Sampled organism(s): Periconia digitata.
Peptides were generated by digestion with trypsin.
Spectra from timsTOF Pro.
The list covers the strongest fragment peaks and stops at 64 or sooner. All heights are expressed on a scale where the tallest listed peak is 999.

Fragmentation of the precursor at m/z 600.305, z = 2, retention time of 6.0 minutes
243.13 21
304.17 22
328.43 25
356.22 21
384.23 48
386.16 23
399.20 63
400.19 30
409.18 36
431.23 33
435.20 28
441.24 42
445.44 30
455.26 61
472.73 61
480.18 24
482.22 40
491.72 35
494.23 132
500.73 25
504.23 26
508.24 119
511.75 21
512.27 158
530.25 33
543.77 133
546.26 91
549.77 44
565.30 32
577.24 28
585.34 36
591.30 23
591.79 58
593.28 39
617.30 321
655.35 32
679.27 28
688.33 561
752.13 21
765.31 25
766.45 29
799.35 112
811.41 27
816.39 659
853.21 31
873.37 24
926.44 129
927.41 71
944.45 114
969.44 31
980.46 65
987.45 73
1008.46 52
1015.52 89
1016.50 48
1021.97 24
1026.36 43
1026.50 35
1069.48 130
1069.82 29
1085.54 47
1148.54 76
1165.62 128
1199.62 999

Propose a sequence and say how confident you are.
LAAQQAADQQR (prob. 99%)

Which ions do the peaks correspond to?
431.23 [y(3)+], 546.26 [y(4)+], 617.30 [y(5)+], 688.33 [y(6)+], 816.39 [y(7)+], 944.45 [y(8)+], 472.73 [y(8)++], 508.24 [y(9)++], 543.77 [y(10)++], 512.27 [b(5)+], 799.35 [y(7)-NH3+], 400.19 [y(7)-NH3++], 926.44 [y(8)-H2O+], 927.41 [y(8)-NH3+], 1069.48 [y(10)-NH3+], 565.30 [b(6)-H2O+], 1008.46 [b(10)-NH3+], 591.30 [precursor-H2O++], 591.79 [precursor-NH3++], 386.16 [QAAD internal], 399.20 [AAQQ internal]

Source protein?
40S ribosomal protein S3 (PDIGIT_LOCUS6129, A0A9W4XIP6), residues 235 to 245.

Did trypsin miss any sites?
Missed cleavages: none.

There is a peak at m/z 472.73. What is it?
m/z 472.73 represents y(8)++, namely the last 8 residues (QQAADQQR), charge 2+.

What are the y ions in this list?
y3, y4, y5, y6, y7, y8, y9 and y10.